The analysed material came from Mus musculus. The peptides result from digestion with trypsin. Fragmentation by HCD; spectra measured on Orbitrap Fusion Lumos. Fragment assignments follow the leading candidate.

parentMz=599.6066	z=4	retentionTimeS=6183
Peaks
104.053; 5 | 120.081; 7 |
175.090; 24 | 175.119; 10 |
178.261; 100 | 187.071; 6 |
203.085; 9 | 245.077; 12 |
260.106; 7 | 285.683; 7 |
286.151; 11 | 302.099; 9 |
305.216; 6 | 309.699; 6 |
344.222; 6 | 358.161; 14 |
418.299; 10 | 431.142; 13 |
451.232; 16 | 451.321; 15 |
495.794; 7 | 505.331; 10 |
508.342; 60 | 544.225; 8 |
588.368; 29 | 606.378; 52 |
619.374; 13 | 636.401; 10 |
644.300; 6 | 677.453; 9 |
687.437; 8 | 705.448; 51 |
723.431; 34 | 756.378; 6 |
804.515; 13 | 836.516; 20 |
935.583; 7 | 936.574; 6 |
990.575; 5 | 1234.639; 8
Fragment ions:
187.071: DA internal
245.077: DE internal
302.099: DAD internal
305.216: tag ion
358.161: DEI internal
418.299: b1
431.142: DADE internal
451.321: y1
505.331: b2
508.342: y2
588.368: b3-H2O
606.378: b3
619.374: y3-NH3
636.401: y3
677.453: a4
687.437: b4-H2O
705.448: b4
723.431: y4
804.515: b5
836.516: y5
935.583: y6
990.575: b7
1234.639: b9
Peptide call: [+304.2071]-LSTVVDADEIIVLSQGK[+304.2071] (99%)
Formula: C94[13C]14H185N21[15N]4O34; Calculated monoisotopic mass: 2394.3867 Da; Precursor mass error: +4.4 ppm; Explained intensity: 63%; Bond coverage: 13 of 16; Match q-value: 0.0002; From protein: Iron-sulfur clusters transporter ABCB7, mitochondrial (Abcb7, Q61102); Protein positions: 667-683; Neutral mass: 2394.397 Da